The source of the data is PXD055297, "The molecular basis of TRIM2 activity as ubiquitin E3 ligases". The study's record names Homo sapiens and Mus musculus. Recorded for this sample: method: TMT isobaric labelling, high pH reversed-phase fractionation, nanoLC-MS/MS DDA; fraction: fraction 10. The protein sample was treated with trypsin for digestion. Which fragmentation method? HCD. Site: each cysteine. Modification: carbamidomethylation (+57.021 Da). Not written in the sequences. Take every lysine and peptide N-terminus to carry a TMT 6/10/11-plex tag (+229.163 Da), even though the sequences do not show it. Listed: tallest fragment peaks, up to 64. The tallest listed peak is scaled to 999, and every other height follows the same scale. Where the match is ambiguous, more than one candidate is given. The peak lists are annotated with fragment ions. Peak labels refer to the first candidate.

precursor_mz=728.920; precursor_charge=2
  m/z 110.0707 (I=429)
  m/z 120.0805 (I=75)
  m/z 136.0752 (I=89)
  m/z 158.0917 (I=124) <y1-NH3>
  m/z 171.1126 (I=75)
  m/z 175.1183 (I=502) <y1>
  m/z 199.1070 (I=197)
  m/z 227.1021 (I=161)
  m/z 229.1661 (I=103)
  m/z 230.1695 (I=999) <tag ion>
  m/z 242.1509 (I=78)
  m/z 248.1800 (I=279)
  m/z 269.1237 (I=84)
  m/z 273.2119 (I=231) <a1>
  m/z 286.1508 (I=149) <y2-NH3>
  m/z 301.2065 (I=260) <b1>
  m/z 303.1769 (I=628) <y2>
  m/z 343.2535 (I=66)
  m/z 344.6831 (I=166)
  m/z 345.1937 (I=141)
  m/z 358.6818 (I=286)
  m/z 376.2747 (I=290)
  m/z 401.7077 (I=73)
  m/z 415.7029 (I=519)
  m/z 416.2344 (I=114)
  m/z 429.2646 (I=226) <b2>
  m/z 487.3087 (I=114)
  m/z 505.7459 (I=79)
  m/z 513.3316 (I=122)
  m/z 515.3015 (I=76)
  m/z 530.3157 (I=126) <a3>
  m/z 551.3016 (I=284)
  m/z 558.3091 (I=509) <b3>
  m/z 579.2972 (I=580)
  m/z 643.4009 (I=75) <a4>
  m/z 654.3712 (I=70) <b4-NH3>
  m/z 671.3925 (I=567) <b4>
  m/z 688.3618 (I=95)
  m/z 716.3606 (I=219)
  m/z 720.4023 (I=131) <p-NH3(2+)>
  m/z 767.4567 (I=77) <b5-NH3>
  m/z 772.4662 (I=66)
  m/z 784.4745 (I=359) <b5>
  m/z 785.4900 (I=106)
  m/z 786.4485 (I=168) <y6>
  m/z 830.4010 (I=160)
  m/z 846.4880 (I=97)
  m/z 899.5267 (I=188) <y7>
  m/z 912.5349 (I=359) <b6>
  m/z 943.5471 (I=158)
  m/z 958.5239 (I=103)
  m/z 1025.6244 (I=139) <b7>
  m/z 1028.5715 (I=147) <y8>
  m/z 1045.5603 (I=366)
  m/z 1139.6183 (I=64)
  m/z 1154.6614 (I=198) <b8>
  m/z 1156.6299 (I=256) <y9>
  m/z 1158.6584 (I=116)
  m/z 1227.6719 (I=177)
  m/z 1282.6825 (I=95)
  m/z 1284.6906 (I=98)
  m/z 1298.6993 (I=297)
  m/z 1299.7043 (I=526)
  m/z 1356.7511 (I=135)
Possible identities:
1. AQEILQLEQR [99%]
Modified residues: only the fixed ones
Calculated monoisotopic mass: 1455.8248 Da
Backbone bonds with an ion: 9 of 9
Source protein: Endothelin-converting enzyme-like 1 (Ecel1, Q9JMI0)
Location: 310-319
Another precursor seems to contribute: EGYHNPTISGENLIGLSR (3+), giving b2 416.23, b3 579.30, y7 772.47, b5 830.40, y9 958.52, y10 1045.56, y13 1356.75